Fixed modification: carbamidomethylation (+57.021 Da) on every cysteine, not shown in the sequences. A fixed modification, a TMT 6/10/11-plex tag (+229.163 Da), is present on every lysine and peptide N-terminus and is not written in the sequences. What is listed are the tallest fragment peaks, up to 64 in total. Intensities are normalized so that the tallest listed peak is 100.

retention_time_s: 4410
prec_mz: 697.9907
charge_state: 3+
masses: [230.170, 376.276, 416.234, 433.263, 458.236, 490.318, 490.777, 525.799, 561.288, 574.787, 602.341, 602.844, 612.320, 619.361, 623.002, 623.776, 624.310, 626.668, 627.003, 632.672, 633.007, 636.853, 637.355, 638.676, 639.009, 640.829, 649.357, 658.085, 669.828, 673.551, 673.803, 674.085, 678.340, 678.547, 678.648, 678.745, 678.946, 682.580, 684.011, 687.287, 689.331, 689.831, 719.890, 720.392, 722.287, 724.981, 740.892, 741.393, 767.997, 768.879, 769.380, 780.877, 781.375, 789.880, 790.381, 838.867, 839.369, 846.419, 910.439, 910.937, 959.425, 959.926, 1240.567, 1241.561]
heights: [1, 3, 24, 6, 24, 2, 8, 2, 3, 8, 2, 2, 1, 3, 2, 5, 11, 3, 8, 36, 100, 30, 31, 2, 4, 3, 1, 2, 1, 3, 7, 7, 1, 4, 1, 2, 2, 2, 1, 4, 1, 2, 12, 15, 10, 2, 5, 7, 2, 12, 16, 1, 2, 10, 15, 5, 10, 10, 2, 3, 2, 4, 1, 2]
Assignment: ADPFADKS(ph)PS(ph)PGER (90%)
PTMs: phosphorylation on S8 and phosphorylation on S10
Chemical formula: C79[13C]8H138N20[15N]2O33P2
Explained intensity: 46%
Cleavages seen: 6 of 13
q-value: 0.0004
Protein: Splicing factor 3B subunit 1, putative (PF3D7_0308900, O77327)
Residues: 139-152
Taxon: Plasmodium falciparum
Measured neutral mass: 2090.950 Da
Residues whose order the peaks leave open: A1-D2, P3-D6, P9-S10, P11-E13
Peak annotations:
y4 458.236
y6 722.287
y8++ 623.776
y12++ 838.867
b2 416.234
b6 846.419
b7++ 602.341
b13++ 959.425
y6-H3PO4 624.310
y8-H3PO4++ 574.787
y12-H3PO4++ 789.880
b8-H3PO4++ 636.853
b10-H3PO4++ 768.879
b13-H3PO4++ 910.439
intact tag 230.170
b7++ isotope 602.844
b8-H3PO4++ isotope 637.355
b10-H3PO4++ isotope 769.380
y12-H3PO4++ isotope 790.381
y12++ isotope 839.369
b13-H3PO4++ isotope 910.937
b13++ isotope 959.926

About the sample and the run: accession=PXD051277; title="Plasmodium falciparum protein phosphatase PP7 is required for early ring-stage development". Sampled organism(s): Plasmodium falciparum 3D7. Experimental condition: strain: 3D7 DiCre PP7-HA:loxP; material: schizonts (saponin-lysed parasite pellet); medium: RPMI 1640 with Albumax II in human erythrocytes; extract: SMOAC phosphopeptide enrichment, basic reversed-phase fractionation; tmt channels: vehicle (DMSO) vs rapamycin-induced PP7 disruption, 5 each; fraction: fraction 4. Cleavage enzyme: trypsin. Spectra were recorded on Orbitrap Eclipse using CID fragmentation.